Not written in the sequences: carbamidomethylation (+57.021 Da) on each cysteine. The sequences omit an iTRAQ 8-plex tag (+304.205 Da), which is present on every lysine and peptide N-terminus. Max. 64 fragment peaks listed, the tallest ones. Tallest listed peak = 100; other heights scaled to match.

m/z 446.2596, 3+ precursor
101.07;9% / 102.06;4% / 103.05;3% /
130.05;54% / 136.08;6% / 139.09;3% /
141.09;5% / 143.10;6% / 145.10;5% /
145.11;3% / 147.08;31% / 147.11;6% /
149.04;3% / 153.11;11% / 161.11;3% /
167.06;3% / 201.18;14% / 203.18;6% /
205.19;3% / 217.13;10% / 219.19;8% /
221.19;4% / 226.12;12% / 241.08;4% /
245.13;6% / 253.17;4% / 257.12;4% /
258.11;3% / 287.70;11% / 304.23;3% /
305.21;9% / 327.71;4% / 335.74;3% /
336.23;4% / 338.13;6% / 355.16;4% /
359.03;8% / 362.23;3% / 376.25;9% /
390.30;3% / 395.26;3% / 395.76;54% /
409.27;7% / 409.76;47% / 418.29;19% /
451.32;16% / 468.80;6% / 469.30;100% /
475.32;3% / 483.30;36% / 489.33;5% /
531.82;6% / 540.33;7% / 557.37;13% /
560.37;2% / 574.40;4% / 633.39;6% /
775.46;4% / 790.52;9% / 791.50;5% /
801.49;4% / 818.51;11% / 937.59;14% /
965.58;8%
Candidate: IRPFFPQQ
Estimated confidence: very strong
Modified residues: only the fixed ones | Formula: C57[13C]7H97N16[15N]O14 | Precursor mass error: -2.7 ppm | Cleavages seen: 7 of 7 | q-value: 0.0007 | Organism: Homo sapiens | Order taken from the database: none
Peaks accounted for:
- 101.07: imm Q
- 130.05: y1-NH3
- 147.08: y1
- 257.12: y2-H2O
- 258.11: y2-NH3
- 287.70: b2²⁺
- 327.71: b3-NH3²⁺
- 336.23: b3²⁺
- 355.16: y3-NH3
- 390.30: a1
- 409.76: b4²⁺
- 418.29: b1
- 483.30: b5²⁺
- 531.82: b6²⁺
- 557.37: b2-NH3
- 574.40: b2
- 790.52: a4
- 801.49: b4-NH3
- 818.51: b4
- 937.59: a5
- 965.58: b5

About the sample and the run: Biological source: Homo sapiens. Conditions of this sample: material: uterosacral ligament connective tissue. Peptides were produced with trypsin as the protease. The mass spectrometer used for acquisition was Q Exactive.